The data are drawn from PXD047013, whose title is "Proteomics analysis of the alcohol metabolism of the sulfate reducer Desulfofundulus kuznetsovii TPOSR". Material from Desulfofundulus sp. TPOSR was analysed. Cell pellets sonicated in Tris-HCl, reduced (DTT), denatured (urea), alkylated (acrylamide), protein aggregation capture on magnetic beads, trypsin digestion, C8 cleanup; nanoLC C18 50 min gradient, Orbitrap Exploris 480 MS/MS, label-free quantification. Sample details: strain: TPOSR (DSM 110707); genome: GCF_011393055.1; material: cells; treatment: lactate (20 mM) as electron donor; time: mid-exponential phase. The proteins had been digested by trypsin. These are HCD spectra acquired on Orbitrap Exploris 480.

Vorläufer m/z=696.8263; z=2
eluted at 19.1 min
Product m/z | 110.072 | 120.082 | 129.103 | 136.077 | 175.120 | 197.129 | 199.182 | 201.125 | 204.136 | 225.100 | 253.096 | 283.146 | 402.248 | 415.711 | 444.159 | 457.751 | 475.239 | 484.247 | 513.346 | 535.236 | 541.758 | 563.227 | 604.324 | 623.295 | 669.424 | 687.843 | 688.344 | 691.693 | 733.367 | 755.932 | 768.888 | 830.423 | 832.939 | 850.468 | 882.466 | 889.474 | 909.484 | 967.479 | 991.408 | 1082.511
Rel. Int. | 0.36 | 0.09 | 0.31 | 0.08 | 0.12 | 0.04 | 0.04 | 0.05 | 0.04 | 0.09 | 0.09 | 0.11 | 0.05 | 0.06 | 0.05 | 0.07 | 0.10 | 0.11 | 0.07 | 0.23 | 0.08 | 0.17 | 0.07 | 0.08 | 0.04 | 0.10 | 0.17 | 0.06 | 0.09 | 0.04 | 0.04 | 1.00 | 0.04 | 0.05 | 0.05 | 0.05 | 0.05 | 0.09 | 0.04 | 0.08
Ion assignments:
175.120,y1
402.248,y4
604.324,y6
733.367,y7
830.423,y8
415.711,y8²⁺
967.479,y9
484.247,y9²⁺
1082.511,y10
541.758,y10²⁺
623.295,y11²⁺
563.227,b4
991.408,b8
475.239,y9-H2O²⁺
283.146,a2
535.236,a4
225.100,DH-CO internal
253.096,DH internal
110.072,imm(H)
120.082,imm(F)
136.077,imm(Y)
Match: FYDHPEMAAVGR - 0.99
PTMs: none; Molecular formula: C62H89N17O18S; Calculated monoisotopic mass: 1391.6292 Da; Precursor mass error: +6.3 ppm; Bonds covered: 8 of 11; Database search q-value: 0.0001; Protein match: Pyruvate-formate lyase-activating enzyme (SAMN02745219_02035, A0A1M6HLA4)